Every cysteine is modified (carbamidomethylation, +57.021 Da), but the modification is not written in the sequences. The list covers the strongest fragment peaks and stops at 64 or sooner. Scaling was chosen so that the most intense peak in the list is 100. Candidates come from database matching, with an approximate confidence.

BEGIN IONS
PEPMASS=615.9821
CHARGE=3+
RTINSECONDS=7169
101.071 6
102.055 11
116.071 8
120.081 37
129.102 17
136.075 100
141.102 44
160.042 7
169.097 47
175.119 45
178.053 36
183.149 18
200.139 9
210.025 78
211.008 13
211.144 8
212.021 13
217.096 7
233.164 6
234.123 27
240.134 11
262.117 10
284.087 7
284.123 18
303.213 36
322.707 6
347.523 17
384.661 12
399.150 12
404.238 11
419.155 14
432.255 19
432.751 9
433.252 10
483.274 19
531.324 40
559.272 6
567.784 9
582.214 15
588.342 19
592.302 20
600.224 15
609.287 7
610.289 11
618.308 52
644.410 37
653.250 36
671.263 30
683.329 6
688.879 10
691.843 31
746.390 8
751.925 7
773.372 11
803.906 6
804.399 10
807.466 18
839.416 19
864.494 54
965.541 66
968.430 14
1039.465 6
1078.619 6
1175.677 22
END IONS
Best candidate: APADDGGSPITGYLVEKR
Confidence in the match: 0.99
Other candidates: none
Modified residues: none
Theoretical neutral mass: 1844.9268 Da
Explained intensity: 59%
Bond coverage: 15 of 17
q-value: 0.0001
From protein: Titin (Ttn, A2ASS6)
Taxon: Mus musculus
Observed mass: 1844.924 Da
Peak labels: 102.06 -> imm E; 136.08 -> imm Y; 141.10 -> a2; 169.10 -> b2; 175.12 -> y1; 183.15 -> int PI-CO; 211.14 -> int PI; 240.13 -> b3; 284.12 -> int PAD; 303.21 -> y2; 322.71 -> y5++; 399.15 -> int PADD; 404.24 -> y6++; 432.26 -> y3; 432.75 -> y7++; 483.27 -> y8++; 531.32 -> y4; 588.34 -> y10++; 592.30 -> y17+++; 644.41 -> y5; 653.25 -> b8-H2O; 671.26 -> b8; 688.88 -> y13++; 746.39 -> y14++; 803.91 -> y15++; 807.47 -> y6; 864.49 -> y7; 965.54 -> y8; 1039.47 -> b12; 1078.62 -> y9; 1175.68 -> y10

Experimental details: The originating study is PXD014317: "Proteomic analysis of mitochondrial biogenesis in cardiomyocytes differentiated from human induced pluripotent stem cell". The study's record names Homo sapiens and Mus musculus. The study asks which mitochondrial pathways and regulators change during differentiation and maturation of cardiomyocytes derived from human induced pluripotent stem cells. Mitochondria-enriched protein extracts from cardiomyocytes made from cardiac-fibroblast- or dermal-fibroblast-derived iPSC lines were profiled at several differentiation days (about 12 to 115), and neonatal and adult mouse hearts were profiled for comparison. Sample details: material: heart; time: neonatal (postnatal day 1); extract: mitochondria-enriched protein extract. Protease: trypsin. Instrument of acquisition: Q Exactive.